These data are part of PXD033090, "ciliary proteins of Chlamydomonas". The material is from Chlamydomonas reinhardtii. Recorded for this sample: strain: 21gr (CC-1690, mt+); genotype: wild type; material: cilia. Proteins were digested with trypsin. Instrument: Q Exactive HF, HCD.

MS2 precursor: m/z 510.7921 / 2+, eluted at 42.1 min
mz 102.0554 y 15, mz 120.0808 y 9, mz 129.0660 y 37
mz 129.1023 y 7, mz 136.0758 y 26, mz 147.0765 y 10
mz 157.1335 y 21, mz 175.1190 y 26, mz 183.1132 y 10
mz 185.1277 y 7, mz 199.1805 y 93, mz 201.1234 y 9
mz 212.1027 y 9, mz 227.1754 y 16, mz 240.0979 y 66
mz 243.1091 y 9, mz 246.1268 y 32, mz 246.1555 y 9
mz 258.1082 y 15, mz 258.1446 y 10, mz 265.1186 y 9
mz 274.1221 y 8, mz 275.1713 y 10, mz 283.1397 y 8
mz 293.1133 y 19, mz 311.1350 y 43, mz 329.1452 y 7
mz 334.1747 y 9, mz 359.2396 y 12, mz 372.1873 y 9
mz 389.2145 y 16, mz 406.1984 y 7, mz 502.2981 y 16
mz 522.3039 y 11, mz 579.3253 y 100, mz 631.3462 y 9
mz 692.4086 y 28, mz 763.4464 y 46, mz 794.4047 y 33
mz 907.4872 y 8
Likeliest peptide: LIYEINQK 99%
Modifications: none
Formula: C47H77N11O14
Calculated monoisotopic mass: 1019.5651 Da
Precursor error: +4.4 ppm
Explained intensity: 33%
Source protein: GH16 domain-containing protein (CHLRE_12g509200v5, A0A2K3D2P5)
Protein positions: 295-302
Species: Chlamydomonas reinhardtii
Neutral mass: 1019.570 Da
Peak identities:
* 199.1805 = a2
* 794.4047 = y6
* 136.0758 = immonium Y
* 389.2145 = y3
* 502.2981 = y4
* 227.1754 = b2
* 102.0554 = immonium E
* 275.1713 = y2
* 258.1446 = y2-17
* 372.1873 = y3-17
* 631.3462 = y5
* 907.4872 = y7
* 129.1023 = y1-18
* 406.1984 = internal IYE
Probable co-eluting peptide: EQAIGYLAR, 2+, precursor 510.78. Ions: y1 175.1190, y2 246.1555, b2 258.1082, b3 329.1452, y3 359.2396, y4 522.3039, y5 579.3253, y6 692.4086, y7 763.4464